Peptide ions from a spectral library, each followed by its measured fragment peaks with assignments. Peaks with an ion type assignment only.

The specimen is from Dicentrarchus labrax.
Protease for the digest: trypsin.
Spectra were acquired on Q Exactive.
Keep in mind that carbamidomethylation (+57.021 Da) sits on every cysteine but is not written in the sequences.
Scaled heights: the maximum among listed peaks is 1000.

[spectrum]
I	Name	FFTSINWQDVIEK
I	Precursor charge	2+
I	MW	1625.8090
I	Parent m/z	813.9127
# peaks
	mz:1332.680 h:105 label:y11
	mz:1231.633 h:102 label:y10
	mz:1144.598 h:81 label:y9
	mz:1031.515 h:240 label:y8
	mz:917.471 h:121 label:y7
	mz:731.392 h:150 label:y6
	mz:603.334 h:120 label:y5
	mz:544.215 h:61 label:internal NWQD
	mz:488.307 h:42 label:y4
	mz:465.213 h:95 label:b4-H2O
	mz:430.168 h:36 label:internal WQD
	mz:429.189 h:42 label:internal NWQ
	mz:396.191 h:78 label:b3
	mz:389.239 h:106 label:y3
	mz:378.183 h:61 label:b3-H2O
	mz:301.129 h:54 label:internal NW
	mz:295.144 h:314 label:b2
	mz:276.155 h:83 label:y2
	mz:273.134 h:56 label:internal NW-CO
	mz:267.149 h:502 label:a2
	mz:258.144 h:82 label:y2-H2O
	mz:249.123 h:39 label:internal FT
	mz:243.134 h:31 label:internal IE
	mz:228.134 h:53 label:internal IN
	mz:159.092 h:76 label:imm(W)
	mz:147.113 h:130 label:y1
	mz:130.086 h:74 label:y1-NH3
	mz:129.102 h:72 label:y1-H2O
	mz:120.081 h:1000 label:imm(F)
Assignment confidence: 99%

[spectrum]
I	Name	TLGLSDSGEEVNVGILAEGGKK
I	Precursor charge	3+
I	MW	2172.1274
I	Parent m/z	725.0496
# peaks
	mz:1586.833 h:18 label:y16
	mz:1499.802 h:35 label:y15
	mz:1442.788 h:23 label:y14
	mz:1313.739 h:86 label:y13
	mz:1184.697 h:122 label:y12
	mz:1167.672 h:14 label:y12-NH3
	mz:1088.505 h:21 label:b11
	mz:1085.629 h:277 label:y11
	mz:1068.605 h:40 label:y11-NH3
	mz:1067.624 h:16 label:y11-H2O
	mz:989.442 h:54 label:b10
	mz:980.003 h:89 label:y20(2+)
	mz:971.585 h:112 label:y10
	mz:971.422 h:24 label:b10-H2O
	mz:970.996 h:16 label:y20-H2O(2+)
	mz:951.491 h:14 label:y19(2+)
	mz:894.953 h:92 label:y18(2+)
	mz:872.519 h:554 label:y9
	mz:860.399 h:28 label:b9
	mz:851.438 h:17 label:y17(2+)
	mz:815.498 h:74 label:y8
	mz:793.922 h:22 label:y16(2+)
	mz:750.402 h:18 label:y15(2+)
	mz:702.413 h:250 label:y7
	mz:657.376 h:17 label:y13(2+)
	mz:589.329 h:174 label:y6
	mz:518.293 h:105 label:y5
	mz:415.181 h:14 label:internal GEEV
	mz:403.146 h:30 label:internal SGEE
	mz:389.250 h:141 label:y4
	mz:385.244 h:23 label:b4
	mz:373.171 h:15 label:internal GLSD
	mz:358.161 h:15 label:internal EEV
	mz:357.249 h:67 label:a4
	mz:332.229 h:24 label:y3
	mz:316.114 h:21 label:internal GEE
	mz:314.171 h:16 label:internal LAE
	mz:284.196 h:19 label:internal LGL
	mz:275.206 h:23 label:y2
	mz:274.103 h:29 label:internal SGE
	mz:272.160 h:290 label:b3
	mz:270.181 h:34 label:internal VGI
	mz:259.092 h:27 label:internal EE
	mz:258.145 h:16 label:internal GLS
	mz:254.149 h:29 label:b3-H2O
	mz:243.145 h:14 label:internal GGK
	mz:240.134 h:14 label:internal GLS-H2O
	mz:229.118 h:34 label:internal EV
	mz:215.139 h:290 label:b2
	mz:214.119 h:37 label:internal VN
	mz:203.066 h:19 label:internal SD
	mz:201.123 h:20 label:internal LS
	mz:187.144 h:1000 label:a2
	mz:187.071 h:42 label:internal GE
	mz:186.124 h:45 label:internal GK
	mz:185.128 h:17 label:internal LA
	mz:183.113 h:20 label:internal LS-H2O
	mz:171.113 h:86 label:internal LG
	mz:159.077 h:16 label:internal GE-CO
Assignment confidence: 99%

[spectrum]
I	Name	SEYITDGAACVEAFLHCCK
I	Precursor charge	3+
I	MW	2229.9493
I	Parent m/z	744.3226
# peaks
	mz:1394.602 h:194 label:y11
	mz:1323.567 h:360 label:y10
	mz:1163.532 h:270 label:y9
	mz:1064.461 h:423 label:y8
	mz:1046.453 h:152 label:y8-H2O
	mz:935.425 h:264 label:y7
	mz:869.871 h:191 label:y15(2+)
	mz:864.384 h:195 label:y6
	mz:860.861 h:58 label:y15-H2O(2+)
	mz:717.317 h:137 label:y5
	mz:604.232 h:381 label:y4
	mz:467.173 h:226 label:y3
	mz:411.180 h:44 label:internal LHC
	mz:380.144 h:463 label:b3
	mz:345.140 h:94 label:internal TDGA
	mz:315.128 h:63 label:internal DGAA
	mz:307.143 h:107 label:y2
	mz:300.154 h:81 label:internal VEA
	mz:274.104 h:240 label:internal TDG
	mz:244.093 h:150 label:internal DGA
	mz:217.082 h:1000 label:b2
	mz:200.103 h:55 label:internal GAA
	mz:199.071 h:79 label:b2-H2O
	mz:189.087 h:569 label:a2
Assignment confidence: 99%